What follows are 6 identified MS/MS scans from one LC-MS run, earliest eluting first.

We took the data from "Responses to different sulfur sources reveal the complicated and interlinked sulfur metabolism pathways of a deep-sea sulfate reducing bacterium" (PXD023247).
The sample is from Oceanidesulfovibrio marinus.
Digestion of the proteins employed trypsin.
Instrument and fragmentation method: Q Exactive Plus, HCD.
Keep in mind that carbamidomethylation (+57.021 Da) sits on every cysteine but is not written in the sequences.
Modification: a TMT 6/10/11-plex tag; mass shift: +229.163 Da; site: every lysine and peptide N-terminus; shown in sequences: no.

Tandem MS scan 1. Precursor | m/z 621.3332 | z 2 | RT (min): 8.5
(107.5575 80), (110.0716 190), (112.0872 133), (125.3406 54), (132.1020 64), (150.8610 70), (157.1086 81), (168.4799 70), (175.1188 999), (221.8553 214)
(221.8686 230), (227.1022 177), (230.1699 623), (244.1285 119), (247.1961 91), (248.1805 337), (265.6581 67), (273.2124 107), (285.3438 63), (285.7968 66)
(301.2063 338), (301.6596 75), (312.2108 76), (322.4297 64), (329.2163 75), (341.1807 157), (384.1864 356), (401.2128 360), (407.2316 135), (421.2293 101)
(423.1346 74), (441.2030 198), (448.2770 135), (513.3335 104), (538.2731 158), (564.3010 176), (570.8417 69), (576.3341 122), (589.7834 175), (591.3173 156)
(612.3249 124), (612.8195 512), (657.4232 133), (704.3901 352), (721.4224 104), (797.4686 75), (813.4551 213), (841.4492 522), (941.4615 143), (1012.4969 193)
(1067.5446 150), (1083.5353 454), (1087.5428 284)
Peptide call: AFQQHPER
Chance of being right: 0.98
Peak annotations: 110.0716 (immonium H); 112.0872 (immonium R-NH3); 157.1086 (y1-H2O); 175.1188 (y1); 227.1022 (internal PE); 230.1699 (whole tag); 273.2124 (a1); 301.2063 (b1); 384.1864 (y3-NH3); 401.2128 (y3); 421.2293 (b5^2); 448.2770 (b2); 538.2731 (y4); 576.3341 (b3); 612.3249 (p-H2O^2); 612.8195 (p-NH3^2); 704.3901 (b4); 813.4551 (a5); 841.4492 (b5); 941.4615 (y7); 1067.5446 (b7)

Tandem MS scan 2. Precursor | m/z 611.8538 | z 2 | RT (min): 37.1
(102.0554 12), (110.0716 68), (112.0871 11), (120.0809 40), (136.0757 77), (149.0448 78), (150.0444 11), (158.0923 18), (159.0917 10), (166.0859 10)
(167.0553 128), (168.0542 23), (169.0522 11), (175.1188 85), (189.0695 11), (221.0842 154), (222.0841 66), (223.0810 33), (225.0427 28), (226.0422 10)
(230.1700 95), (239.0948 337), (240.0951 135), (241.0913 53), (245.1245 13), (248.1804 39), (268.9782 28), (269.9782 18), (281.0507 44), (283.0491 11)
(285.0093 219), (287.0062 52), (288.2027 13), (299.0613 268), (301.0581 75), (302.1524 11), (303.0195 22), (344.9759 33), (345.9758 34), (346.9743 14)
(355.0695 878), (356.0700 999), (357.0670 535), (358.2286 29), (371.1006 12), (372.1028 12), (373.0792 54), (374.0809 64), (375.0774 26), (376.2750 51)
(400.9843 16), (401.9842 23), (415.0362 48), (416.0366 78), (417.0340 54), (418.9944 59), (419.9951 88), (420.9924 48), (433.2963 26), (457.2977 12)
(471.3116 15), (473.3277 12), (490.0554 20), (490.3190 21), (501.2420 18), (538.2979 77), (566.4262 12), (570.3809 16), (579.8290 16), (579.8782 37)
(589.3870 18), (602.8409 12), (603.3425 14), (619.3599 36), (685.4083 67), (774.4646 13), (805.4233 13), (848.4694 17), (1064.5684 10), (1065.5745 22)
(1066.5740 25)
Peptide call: QVLDYLSR
Chance of being right: 0.90
Peak annotations: 112.0871 (immonium R-NH3); 136.0757 (immonium Y); 158.0923 (y1-NH3); 175.1188 (y1); 230.1700 (whole tag); 245.1245 (y2-NH3); 358.2286 (b1); 457.2977 (b2); 538.2979 (y4); 570.3809 (b3); 603.3425 (p-NH3^2); 685.4083 (b4); 848.4694 (b5)

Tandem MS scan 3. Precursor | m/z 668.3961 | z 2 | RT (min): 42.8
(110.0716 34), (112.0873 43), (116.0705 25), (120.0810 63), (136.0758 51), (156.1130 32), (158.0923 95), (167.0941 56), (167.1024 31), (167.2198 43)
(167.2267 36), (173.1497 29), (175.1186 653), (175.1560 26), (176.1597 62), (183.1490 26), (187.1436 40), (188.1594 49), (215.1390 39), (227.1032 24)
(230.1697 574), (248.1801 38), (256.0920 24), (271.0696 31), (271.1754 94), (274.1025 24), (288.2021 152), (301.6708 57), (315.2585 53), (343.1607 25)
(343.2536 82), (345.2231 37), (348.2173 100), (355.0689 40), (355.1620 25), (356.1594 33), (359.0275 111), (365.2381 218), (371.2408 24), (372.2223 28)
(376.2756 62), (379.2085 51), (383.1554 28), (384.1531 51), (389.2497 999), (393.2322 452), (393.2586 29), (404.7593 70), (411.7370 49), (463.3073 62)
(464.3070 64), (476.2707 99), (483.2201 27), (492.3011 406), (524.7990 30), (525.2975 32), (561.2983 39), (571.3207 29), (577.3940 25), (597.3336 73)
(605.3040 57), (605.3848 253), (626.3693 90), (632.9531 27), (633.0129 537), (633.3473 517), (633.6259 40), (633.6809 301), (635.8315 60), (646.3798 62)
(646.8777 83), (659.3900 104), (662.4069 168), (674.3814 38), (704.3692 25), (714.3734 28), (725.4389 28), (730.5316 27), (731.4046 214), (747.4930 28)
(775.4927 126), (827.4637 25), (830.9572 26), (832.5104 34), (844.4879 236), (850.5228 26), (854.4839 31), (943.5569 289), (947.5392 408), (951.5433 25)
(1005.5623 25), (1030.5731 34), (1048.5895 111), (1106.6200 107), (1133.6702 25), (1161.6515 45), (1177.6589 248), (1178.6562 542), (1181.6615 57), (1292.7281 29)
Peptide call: YVIGLGDTLR
Chance of being right: 0.99
Peak annotations: 112.0873 (immonium R-NH3); 136.0758 (immonium Y); 158.0923 (y1-NH3); 175.1186 (y1); 187.1436 (internal TL-CO); 215.1390 (internal TL); 230.1697 (whole tag); 256.0920 (internal GDT-H2O); 271.1754 (y2-NH3); 274.1025 (internal GDT); 288.2021 (y2); 343.1607 (internal GLGD); 365.2381 (a1); 371.2408 (y3-H2O); 372.2223 (y3-NH3); 389.2497 (y3); 393.2322 (b1); 464.3070 (a2); 492.3011 (b2); 561.2983 (y5); 577.3940 (a3); 605.3848 (b3); 659.3900 (p-H2O^2); 662.4069 (b4); 674.3814 (y6); 714.3734 (y7-NH3); 731.4046 (y7); 747.4930 (a5); 775.4927 (b5); 827.4637 (y8-NH3); 832.5104 (b6); 844.4879 (y8); 943.5569 (y9); 947.5392 (b7); 1030.5731 (b8-H2O); 1048.5895 (b8)

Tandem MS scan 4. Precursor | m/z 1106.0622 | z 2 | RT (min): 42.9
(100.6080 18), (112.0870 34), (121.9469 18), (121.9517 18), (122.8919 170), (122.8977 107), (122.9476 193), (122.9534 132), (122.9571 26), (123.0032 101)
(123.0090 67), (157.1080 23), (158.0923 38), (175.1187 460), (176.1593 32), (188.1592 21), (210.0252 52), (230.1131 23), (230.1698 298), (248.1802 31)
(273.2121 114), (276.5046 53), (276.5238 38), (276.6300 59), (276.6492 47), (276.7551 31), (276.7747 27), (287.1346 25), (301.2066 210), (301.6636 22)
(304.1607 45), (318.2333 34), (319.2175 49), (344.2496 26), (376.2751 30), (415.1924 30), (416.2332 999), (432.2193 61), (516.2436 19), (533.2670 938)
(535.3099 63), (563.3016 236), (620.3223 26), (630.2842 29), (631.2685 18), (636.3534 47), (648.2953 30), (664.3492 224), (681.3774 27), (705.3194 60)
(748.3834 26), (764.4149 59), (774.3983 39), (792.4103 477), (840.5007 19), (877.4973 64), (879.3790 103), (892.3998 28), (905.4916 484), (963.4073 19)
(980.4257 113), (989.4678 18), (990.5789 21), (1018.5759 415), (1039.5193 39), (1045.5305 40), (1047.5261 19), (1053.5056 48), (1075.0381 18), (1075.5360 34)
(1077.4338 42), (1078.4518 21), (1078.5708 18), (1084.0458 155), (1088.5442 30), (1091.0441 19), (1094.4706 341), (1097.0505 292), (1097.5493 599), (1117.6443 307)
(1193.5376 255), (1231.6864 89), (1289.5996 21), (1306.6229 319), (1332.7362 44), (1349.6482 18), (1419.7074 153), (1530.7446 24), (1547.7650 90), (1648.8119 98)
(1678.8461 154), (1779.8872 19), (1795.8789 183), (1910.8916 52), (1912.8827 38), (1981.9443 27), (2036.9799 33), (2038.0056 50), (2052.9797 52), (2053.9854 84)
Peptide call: ADFTQILVNTSSGDTQER
Chance of being right: 0.99
Peak annotations: 112.0870 (immonium R-NH3); 157.1080 (y1-H2O); 158.0923 (y1-NH3); 175.1187 (y1); 230.1131 (internal TQ); 230.1698 (whole tag); 273.2121 (a1); 287.1346 (y2-NH3); 301.2066 (b1); 304.1607 (y2); 415.1924 (y3-NH3); 416.2332 (b2); 432.2193 (y3); 516.2436 (y4-NH3); 533.2670 (y4); 535.3099 (a3); 563.3016 (b3); 630.2842 (y5-H2O); 631.2685 (y5-NH3); 636.3534 (a4); 648.2953 (y5); 664.3492 (b4); 705.3194 (y6); 764.4149 (a5); 792.4103 (b5); 877.4973 (a6); 879.3790 (y8); 905.4916 (b6); 963.4073 (y9-NH3); 980.4257 (y9); 990.5789 (a7); 1018.5759 (b7); 1077.4338 (y10-NH3); 1094.4706 (y10); 1097.0505 (p-H2O^2); 1097.5493 (p-NH3^2); 1117.6443 (b8); 1193.5376 (y11); 1231.6864 (b9); 1289.5996 (y12-NH3); 1306.6229 (y12); 1332.7362 (b10); 1419.7074 (y13); 1530.7446 (y14-NH3); 1547.7650 (y14); 1648.8119 (y15); 1678.8461 (b14); 1779.8872 (b15); 1795.8789 (y16); 1910.8916 (y17); 2036.9799 (b17)

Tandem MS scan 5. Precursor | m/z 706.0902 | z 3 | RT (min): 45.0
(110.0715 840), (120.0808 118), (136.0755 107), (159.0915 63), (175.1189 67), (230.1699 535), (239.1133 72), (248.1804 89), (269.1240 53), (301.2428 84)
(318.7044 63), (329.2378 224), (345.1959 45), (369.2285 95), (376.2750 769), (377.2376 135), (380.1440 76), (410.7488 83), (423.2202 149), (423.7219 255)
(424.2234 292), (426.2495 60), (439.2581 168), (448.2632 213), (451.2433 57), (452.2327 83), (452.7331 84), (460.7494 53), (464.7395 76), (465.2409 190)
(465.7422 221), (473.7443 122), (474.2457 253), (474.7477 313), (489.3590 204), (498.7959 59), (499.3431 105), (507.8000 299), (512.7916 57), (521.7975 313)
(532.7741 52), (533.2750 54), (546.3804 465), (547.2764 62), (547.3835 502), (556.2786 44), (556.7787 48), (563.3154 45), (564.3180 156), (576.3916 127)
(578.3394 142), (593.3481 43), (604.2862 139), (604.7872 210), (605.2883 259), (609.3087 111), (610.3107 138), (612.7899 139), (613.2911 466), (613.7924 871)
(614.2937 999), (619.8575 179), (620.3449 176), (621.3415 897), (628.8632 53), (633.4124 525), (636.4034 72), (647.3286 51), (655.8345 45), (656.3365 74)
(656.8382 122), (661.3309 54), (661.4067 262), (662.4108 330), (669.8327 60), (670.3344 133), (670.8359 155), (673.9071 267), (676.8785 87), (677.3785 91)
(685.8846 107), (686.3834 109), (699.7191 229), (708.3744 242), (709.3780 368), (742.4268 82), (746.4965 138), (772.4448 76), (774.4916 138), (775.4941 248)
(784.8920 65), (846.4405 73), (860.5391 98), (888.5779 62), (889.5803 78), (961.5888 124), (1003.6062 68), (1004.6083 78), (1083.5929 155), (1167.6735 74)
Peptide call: AVVHTTGFLTNLGSIK
Chance of being right: 0.98
Peak annotations: 110.0715 (immonium H); 120.0808 (immonium F); 230.1699 (whole tag); 318.7044 (b4^2); 369.2285 (b5^2); 376.2750 (y1); 410.7488 (b6-H2O^2); 439.2581 (b7-H2O^2); 448.2632 (b7^2); 489.3590 (y2); 499.3431 (b3); 512.7916 (b8-H2O^2); 521.7975 (b8^2); 576.3916 (y3); 578.3394 (b9^2); 619.8575 (b10-H2O^2); 628.8632 (b10^2); 633.4124 (y4); 636.4034 (b4); 676.8785 (b11-H2O^2); 677.3785 (b11-H2O^2 13C); 685.8846 (b11^2); 686.3834 (b11^2 13C); 742.4268 (b12^2); 746.4965 (y5); 860.5391 (y6); 961.5888 (y7)

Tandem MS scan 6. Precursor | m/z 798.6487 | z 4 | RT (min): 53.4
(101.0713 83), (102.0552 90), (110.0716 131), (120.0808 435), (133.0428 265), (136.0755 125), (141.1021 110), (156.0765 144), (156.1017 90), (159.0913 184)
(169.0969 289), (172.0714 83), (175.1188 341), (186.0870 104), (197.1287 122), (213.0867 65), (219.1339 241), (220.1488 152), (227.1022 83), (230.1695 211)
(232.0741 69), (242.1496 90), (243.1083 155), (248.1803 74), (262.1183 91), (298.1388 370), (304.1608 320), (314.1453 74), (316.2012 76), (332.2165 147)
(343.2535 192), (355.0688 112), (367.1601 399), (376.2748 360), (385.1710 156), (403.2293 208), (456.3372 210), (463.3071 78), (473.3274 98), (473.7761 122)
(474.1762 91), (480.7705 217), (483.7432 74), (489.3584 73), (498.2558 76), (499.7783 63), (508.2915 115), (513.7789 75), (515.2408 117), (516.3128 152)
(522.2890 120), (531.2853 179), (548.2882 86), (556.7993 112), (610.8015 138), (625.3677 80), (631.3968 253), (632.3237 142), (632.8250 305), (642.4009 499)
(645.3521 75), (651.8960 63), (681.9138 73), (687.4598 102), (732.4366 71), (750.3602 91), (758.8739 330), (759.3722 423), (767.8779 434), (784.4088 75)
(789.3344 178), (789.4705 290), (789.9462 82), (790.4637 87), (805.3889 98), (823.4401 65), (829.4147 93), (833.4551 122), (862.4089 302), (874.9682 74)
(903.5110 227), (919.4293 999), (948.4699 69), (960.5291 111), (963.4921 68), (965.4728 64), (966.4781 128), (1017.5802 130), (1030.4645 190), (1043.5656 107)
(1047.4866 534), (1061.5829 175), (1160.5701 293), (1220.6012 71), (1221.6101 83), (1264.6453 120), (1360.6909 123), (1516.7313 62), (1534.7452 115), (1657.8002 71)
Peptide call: ILGEFNGTCAGNAPAESLLQGGCELVER
Chance of being right: 0.99
Peak annotations: 101.0713 (immonium Q); 102.0552 (immonium E); 120.0808 (immonium F); 133.0428 (immonium C(cam)); 175.1188 (y1); 230.1695 (whole tag); 243.1083 (internal AGN); 298.1388 (internal PAE); 304.1608 (y2); 314.1453 (internal AGNA); 343.2535 (b1); 385.1710 (internal PAES); 403.2293 (y3); 456.3372 (b2); 498.2558 (internal PAESL); 515.2408 (y9-H2O^2); 516.3128 (y4); 642.4009 (b4); 645.3521 (y5); 789.4705 (b5); 805.3889 (y6); 829.4147 (y15^2); 862.4089 (y7); 903.5110 (b6); 919.4293 (y8); 960.5291 (b7); 1030.4645 (y9-NH3); 1043.5656 (b8-H2O); 1047.4866 (y9); 1061.5829 (b8); 1160.5701 (y10); 1221.6101 (b9); 1360.6909 (y12); 1516.7313 (b13-H2O); 1534.7452 (b13)